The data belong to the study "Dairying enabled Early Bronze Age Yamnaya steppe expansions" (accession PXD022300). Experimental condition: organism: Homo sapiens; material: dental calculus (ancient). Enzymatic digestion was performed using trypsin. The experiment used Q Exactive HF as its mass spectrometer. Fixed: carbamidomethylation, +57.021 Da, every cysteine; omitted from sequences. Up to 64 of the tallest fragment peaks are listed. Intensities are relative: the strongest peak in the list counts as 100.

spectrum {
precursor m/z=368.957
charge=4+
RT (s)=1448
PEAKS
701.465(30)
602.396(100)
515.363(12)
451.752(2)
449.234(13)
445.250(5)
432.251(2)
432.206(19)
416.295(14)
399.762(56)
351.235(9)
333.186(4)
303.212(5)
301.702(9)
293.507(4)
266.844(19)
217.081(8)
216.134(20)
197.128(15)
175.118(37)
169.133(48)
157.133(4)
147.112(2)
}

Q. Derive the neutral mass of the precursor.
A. From (m/z − 1.00728) × 4 we get 1471.799 Da.

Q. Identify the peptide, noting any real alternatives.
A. SKTDQDPVSVLKR (prob. 99%)

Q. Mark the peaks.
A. 169.133 = int(PV-CO), 175.118 = y1, 197.128 = int(PV), 216.134 = b2, 217.081 = int(TD), 266.844 = y7+++, 301.702 = y5++, 303.212 = y2, 351.235 = y6++, 399.762 = y7++, 416.295 = y3, 432.206 = b4, 515.363 = y4, 602.396 = y5, 701.465 = y6

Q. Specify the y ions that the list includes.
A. y1, y2, y3, y4, y5, y6 and y7.

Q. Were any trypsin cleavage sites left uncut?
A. The missed-cleavage count is 2, with no cut after K2 and K12.